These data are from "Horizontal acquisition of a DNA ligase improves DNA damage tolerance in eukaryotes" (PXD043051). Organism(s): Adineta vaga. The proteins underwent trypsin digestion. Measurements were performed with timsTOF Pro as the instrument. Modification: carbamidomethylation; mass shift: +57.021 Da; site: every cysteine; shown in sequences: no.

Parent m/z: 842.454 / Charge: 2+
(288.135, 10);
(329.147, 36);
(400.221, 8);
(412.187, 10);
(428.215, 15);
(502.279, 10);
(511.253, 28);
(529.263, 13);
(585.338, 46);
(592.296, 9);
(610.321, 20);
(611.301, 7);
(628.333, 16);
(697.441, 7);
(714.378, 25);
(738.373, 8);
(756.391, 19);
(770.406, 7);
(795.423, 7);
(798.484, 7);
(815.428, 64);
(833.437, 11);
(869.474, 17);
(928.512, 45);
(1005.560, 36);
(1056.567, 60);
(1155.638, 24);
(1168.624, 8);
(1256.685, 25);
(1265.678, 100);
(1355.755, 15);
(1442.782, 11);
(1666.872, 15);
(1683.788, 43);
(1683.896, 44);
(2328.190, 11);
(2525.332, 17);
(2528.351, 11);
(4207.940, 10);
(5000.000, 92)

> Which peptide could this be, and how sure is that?
1. VNDVTVQITEPAELR [99%]

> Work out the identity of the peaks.
585.338 = y5+ | 714.378 = y6+ | 815.428 = y7+ | 928.512 = y8+ | 1056.567 = y9+ | 1155.638 = y10+ | 1256.685 = y11+ | 1355.755 = y12+ | 329.147 = b3+ | 428.215 = b4+ | 529.263 = b5+ | 628.333 = b6+ | 756.391 = b7+ | 869.474 = b8+ | 400.221 = y3-NH3+ | 511.253 = b5-H2O+ | 610.321 = b6-H2O+ | 611.301 = b6-NH3+ | 738.373 = b7-H2O+ | 1683.896 = precursor+
Likely also present: GTFIPYPLQQNLHR [z=2] - 795.423 = y6+ | 1005.560 = y8+ | 1168.624 = y9+ | 1265.678 = y10+